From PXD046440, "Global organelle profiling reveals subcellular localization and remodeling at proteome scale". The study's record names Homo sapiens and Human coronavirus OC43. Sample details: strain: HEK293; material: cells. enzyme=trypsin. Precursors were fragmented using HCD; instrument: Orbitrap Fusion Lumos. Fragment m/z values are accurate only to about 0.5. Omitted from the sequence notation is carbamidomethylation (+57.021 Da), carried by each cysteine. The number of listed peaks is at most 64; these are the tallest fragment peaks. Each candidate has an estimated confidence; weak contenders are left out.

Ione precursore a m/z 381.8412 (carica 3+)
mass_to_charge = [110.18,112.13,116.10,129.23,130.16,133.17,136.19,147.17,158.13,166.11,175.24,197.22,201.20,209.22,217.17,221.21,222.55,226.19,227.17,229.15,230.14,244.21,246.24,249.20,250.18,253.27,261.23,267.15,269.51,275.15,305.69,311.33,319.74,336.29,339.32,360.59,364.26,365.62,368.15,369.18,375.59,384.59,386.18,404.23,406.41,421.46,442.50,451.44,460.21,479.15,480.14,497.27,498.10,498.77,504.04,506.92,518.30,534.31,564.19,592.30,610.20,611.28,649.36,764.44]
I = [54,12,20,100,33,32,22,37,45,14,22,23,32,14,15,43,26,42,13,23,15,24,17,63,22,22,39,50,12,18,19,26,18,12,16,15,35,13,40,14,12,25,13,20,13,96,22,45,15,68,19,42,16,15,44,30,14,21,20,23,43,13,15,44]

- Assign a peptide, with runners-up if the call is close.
  IEHDDICNK (almost certain, 99%)

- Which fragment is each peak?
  {"110.18": "imm(H)", "129.23": "y1-H2O", "147.17": "y1", "244.21": "y2-NH3", "261.23": "y2", "305.69": "b5++", "404.23": "y3-NH3", "421.46": "y3", "442.50": "b7++ or y7-H2O++", "451.44": "y7++", "534.31": "y4", "610.20": "b5", "611.28": "b5 M+1", "649.36": "y5", "764.44": "y6"}

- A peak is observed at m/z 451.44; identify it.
  You are looking at y7++ at m/z 451.44, which corresponds to the last 7 residues (HDDICNK), charge 2+.

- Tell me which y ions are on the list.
  y1, y2, y3, y4, y5, y6 and y7.